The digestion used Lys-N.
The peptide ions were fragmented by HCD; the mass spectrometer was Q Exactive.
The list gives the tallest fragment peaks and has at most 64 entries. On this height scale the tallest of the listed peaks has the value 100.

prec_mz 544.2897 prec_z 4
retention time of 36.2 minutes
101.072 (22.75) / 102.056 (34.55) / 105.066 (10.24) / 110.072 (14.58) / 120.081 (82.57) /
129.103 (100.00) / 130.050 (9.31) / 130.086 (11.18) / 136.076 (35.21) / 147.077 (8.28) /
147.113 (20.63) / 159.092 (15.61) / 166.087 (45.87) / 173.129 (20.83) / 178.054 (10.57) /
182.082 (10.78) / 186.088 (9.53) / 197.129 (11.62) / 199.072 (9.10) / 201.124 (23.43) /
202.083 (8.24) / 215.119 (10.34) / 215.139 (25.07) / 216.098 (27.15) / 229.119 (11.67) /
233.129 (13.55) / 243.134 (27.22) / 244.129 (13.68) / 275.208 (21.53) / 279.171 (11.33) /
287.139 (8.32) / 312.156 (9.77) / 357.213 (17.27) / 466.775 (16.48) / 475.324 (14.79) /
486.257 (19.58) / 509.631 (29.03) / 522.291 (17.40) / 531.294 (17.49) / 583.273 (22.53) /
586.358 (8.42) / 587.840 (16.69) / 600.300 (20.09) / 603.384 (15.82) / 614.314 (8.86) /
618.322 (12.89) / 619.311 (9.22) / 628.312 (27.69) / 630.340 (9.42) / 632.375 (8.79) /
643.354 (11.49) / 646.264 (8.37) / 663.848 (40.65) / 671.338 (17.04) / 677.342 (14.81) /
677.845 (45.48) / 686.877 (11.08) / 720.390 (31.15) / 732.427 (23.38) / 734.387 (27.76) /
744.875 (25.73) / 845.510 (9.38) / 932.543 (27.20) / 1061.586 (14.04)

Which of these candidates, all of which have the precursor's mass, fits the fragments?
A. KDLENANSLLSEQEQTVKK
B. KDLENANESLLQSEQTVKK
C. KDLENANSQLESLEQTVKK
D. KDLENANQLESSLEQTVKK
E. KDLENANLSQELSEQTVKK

C fits best. How many b and y ions does each candidate match? 10 for A, 11 for B, 16 for C, 13 for D and 14 for E.

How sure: 99%
Peaks accounted for:
147.113 → y1
275.208 → y2
475.324 → y4
603.384 → y5
732.427 → y6
845.510 → y7
932.543 → y8
466.775 → y8^2+
1061.586 → y9
531.294 → y9^2+
587.840 → y10^2+
244.129 → b2
357.213 → b3
486.257 → b4
600.300 → b5
671.338 → b6
129.103 → y1-H2O
130.086 → y1-NH3
586.358 → y5-NH3
522.291 → y9-H2O^2+
643.354 → y11-NH3^2+
686.877 → y12-NH3^2+
583.273 → b5-NH3
101.072 → imm. Q
102.056 → imm. E